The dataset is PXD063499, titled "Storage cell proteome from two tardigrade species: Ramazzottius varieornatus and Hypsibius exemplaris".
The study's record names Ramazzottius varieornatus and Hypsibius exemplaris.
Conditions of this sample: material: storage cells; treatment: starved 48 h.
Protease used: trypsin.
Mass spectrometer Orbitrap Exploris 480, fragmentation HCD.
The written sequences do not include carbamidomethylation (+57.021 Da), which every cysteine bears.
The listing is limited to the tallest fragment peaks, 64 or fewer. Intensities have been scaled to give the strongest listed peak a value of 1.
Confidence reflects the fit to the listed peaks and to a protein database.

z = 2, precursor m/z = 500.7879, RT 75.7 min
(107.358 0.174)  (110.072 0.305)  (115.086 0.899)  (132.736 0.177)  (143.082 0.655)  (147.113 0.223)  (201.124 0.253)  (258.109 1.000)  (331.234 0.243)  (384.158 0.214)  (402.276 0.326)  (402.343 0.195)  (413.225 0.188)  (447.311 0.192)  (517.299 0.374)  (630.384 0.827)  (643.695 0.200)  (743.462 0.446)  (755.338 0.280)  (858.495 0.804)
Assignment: AADLLDAAIK
Confidence: 99%
Monoisotopic mass: 999.5601 Da | Precursor neutral mass: 999.561 Da
Labelled peaks:
mz,ion
147.11,y1
331.23,y3
402.28,y4
517.30,y5
630.38,y6
743.46,y7
858.50,y8
143.08,b2
258.11,b3
115.09,a2